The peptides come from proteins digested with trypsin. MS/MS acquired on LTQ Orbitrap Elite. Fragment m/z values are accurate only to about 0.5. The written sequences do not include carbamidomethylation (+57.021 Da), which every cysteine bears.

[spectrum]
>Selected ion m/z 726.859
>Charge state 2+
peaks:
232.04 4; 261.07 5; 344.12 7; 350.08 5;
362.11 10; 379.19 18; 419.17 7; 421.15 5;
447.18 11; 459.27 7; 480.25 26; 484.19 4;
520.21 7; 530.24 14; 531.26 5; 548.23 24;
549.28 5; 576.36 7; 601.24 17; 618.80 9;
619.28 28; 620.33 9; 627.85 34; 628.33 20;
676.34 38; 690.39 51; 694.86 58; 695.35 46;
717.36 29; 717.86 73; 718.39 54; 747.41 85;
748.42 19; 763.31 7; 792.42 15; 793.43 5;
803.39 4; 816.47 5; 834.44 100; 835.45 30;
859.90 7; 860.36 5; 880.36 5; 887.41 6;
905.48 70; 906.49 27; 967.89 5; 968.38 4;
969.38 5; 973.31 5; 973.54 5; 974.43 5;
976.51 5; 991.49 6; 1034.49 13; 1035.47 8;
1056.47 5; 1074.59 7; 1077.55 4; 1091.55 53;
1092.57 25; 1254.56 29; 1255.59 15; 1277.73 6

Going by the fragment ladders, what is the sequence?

In neutral form, the 2+ precursor at m/z 726.859 has a mass of 1451.703 Da.

The y series goes from the C-terminus, and its starting value is water plus a proton (19.018):
y2 232.04: +213.02 = tentatively G + R, or N + V, order unknown
y3 379.19: +147.15 = F
y4 480.25: +101.06 = T
y6 690.39: +210.14 = tentatively L/I + P, order unknown
y7 747.41: +57.02 = G
y8 834.44: +87.03 = S
y9 905.48: +71.04 = A
y10 1034.49: +129.01 = E
y11 1091.55: +57.06 = G
y12 1254.56: +163.01 = Y
Mass difference, last y ion to MH+: 198.15 = tentatively P + T, or V + V, order unknown

Reading from the N-terminal end, the b series starts at a proton (1.007):
b 362.11: +361.10 = a gap (residues unknown)
b 419.17: +57.06 = G
b 548.23: +129.06 = E
b 619.28: +71.05 = A
b 763.31: +144.03 = tentatively G + S, order unknown
b 860.36: +97.05 = P
b 973.31: +112.95 = L/I

Result: <198.15>YGEASGPLTF<213.02>, incomplete where a mass is shown. Leu and Ile weigh the same, so both are written L.

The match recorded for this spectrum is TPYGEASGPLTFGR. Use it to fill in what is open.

198.15 Da is TP, whose residues add up to 198.100.
213.02 Da is GR, whose residues add up to 213.123.
Whole peptide: calculated 1451.704 Da, measured 1451.703.

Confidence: firm
Peak annotations:
ion	m/z
y2	232.04
b3-H2O	344.12
b3	362.11
y3	379.19
b4	419.17
y4	480.25
a5	520.21
b5-H2O	530.24
b5-H2O isotope	531.26
b5	548.23
b5 isotope	549.28
y5-NH3	576.36
b6-H2O	601.24
y12-H2O 2+	618.80
b6	619.28
b6 isotope	620.33
y12 2+	627.85
y13 2+	676.34
y6	690.39
p-H2O 2+	717.86
y7	747.41
y7 isotope	748.42
b8	763.31
y8-H2O	816.47
y8	834.44
y8 isotope	835.45
b9	860.36
y9-H2O	887.41
y9	905.48
y9 isotope	906.49
b10	973.31
y10	1034.49
y10 isotope	1035.47
b11-H2O	1056.47
y11	1091.55
y11 isotope	1092.57
y12	1254.56
y12 isotope	1255.59